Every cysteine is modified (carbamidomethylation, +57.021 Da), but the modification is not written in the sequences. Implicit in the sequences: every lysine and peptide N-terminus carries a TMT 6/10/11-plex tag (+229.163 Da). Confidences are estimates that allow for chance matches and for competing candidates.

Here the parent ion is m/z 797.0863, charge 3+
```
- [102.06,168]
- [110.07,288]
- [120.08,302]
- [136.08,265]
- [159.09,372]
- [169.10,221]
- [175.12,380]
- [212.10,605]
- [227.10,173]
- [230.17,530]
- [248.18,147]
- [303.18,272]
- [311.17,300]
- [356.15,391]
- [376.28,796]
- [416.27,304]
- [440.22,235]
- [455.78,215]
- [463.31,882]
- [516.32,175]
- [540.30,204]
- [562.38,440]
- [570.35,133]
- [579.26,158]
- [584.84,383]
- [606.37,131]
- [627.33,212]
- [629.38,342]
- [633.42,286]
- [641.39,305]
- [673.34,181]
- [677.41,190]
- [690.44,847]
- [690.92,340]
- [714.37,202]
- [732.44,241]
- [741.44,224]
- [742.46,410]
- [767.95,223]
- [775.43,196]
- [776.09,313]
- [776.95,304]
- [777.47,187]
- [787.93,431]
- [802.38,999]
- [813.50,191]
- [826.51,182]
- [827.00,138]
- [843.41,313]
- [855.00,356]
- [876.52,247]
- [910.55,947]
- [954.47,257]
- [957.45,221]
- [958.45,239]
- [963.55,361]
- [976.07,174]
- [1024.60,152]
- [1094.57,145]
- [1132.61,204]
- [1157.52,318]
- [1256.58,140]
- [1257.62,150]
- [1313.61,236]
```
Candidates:
1. EEGQEPEEVGISWGAVSK (confidence 0.99)
Modifications: only the fixed ones
Precursor error: +6.5 ppm
Intensity explained: 36%
Bonds covered: 12 of 17
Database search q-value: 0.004
Protein: Scaffold attachment factor B2 (Safb2, A0A8I6AJV7)
Explained peaks: b_5 (802.38) | y_2 (463.31) | y_5 (690.44) | y_1 (376.28) | whole tag (230.17) | y_3 (562.38) | int EPE (356.15) | imm. W (159.09) | y_7 (963.55) | b_8 (1157.52) | y_4 (633.42) | y_6 (876.52) | b_10 (1313.61) | b_4 (673.34) | imm. E (102.06) | b_9 (1256.58)
Likely interfering peptide: YFSSENM[Oxidation]DGSNPALNVLQR [z=3] - y_1 (175.12) | y_2 (303.18) | b_2 (540.30) | b_3 (627.33) | b_4 (714.37) | y_6 (742.46) | y_7 (813.50) | b_5 (843.41) | y_8 (910.55) | b_6 (957.45) | y_9 (1024.60)

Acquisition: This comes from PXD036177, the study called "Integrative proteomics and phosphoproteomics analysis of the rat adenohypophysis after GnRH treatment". Sample organism: Rattus norvegicus. Conditions of this sample: material: adenohypophysis; multiplexed conditions: negative control and GnRH (gonadorelin) treated. The proteins had been digested by trypsin. Tandem mass spectra were obtained on Q Exactive HF by means of HCD fragmentation.